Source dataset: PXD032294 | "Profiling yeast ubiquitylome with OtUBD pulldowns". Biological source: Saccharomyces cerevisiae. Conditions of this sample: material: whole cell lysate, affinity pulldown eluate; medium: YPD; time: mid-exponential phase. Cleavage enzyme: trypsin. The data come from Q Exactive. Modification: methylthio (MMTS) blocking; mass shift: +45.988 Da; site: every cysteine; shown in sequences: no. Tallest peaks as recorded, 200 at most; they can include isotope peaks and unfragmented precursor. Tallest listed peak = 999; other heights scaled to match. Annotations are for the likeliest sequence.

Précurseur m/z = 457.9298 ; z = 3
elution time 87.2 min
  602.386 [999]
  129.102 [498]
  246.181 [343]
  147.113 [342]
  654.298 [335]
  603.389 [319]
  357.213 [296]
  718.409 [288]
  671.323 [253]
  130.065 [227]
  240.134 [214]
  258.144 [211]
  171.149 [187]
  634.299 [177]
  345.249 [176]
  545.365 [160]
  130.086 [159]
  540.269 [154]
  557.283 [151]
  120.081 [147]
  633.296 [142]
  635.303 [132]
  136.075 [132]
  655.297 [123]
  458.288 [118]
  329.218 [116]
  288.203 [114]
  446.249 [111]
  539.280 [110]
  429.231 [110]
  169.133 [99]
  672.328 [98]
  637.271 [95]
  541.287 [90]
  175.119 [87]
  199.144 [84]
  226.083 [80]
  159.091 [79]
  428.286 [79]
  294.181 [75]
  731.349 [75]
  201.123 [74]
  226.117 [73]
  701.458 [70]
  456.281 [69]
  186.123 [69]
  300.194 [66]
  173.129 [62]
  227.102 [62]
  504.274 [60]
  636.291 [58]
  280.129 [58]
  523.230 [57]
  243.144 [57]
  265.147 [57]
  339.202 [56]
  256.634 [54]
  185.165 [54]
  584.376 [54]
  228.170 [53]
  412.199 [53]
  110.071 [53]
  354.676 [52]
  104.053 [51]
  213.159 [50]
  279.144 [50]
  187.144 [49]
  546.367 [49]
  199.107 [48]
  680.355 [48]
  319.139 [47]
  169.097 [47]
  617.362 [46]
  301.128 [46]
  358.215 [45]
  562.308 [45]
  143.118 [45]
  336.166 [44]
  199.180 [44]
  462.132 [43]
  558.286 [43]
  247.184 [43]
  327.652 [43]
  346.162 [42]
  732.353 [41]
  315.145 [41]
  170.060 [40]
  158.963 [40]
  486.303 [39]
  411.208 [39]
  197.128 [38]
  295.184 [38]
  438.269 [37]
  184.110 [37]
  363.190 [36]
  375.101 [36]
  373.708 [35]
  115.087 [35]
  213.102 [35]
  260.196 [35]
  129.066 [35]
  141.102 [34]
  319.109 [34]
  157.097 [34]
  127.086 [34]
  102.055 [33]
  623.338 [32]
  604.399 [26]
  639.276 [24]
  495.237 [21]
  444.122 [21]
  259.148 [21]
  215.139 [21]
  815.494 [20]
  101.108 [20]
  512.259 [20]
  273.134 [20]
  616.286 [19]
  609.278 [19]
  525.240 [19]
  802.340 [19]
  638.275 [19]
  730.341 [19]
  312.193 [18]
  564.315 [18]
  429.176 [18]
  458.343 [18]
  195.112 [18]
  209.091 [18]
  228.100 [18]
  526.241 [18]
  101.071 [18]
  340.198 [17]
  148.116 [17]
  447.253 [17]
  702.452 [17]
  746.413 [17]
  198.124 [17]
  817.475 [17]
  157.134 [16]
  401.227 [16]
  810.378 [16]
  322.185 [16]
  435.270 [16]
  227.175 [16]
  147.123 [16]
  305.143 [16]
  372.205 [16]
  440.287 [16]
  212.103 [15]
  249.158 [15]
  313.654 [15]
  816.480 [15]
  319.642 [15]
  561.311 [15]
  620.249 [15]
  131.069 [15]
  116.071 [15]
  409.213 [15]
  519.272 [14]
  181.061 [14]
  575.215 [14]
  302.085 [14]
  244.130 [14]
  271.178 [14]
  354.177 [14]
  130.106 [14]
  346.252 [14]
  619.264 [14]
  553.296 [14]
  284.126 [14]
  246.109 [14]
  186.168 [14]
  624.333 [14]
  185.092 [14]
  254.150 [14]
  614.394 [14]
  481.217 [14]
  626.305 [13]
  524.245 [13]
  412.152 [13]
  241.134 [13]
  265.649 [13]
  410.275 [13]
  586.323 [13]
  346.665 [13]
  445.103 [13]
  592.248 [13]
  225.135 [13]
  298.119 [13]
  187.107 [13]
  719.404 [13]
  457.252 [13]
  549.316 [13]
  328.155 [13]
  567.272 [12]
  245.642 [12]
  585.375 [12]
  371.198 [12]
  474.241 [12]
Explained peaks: [(147.11, "y1 +K"), (246.18, "y2 +V"), (345.25, "y3 +V"), (173.13, "y3^2"), (545.37, "y5 +SL"), (602.39, "y6 +G"), (701.46, "y7 +V"), (815.49, "y8 +N"), (243.14, "b2 +KN"), (557.28, "b4 +WQ"), (279.14, "b4^2"), (671.32, "b5 +N"), (336.17, "b5^2"), (129.10, "y1-18"), (130.09, "y1-17"), (228.17, "y2-18"), (584.38, "y6-18"), (225.14, "b2-18"), (226.12, "b2-17"), (412.20, "b3-17"), (654.30, "b5-17"), (327.65, "b5-17^2"), (101.11, "a1"), (401.23, "a3"), (240.13, "internal GSL-18"), (244.13, "internal VGS"), (258.14, "internal GSL"), (300.19, "internal SLV"), (357.21, "internal VGSL"), (101.07, "imm Q"), (159.09, "imm W"), (130.11, "y1-18 isotope"), (148.12, "y1 isotope"), (241.13, "internal GSL-18 isotope"), (247.18, "y2 isotope"), (259.15, "internal GSL isotope"), (328.16, "b5-17^2 isotope"), (346.25, "y3 isotope"), (358.22, "internal VGSL isotope"), (546.37, "y5 isotope"), (558.29, "b4 isotope"), (585.38, "y6-18 isotope"), (603.39, "y6 isotope"), (655.30, "b5-17 isotope"), (672.33, "b5 isotope")]
Candidates, best first:
1. KNWQNVGSLVVK	secure
Monoisotopic mass: 1370.7670 Da
Cleavages seen: 8 of 11
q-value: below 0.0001
Taxon: Saccharomyces cerevisiae
Neutral mass: 1370.768 Da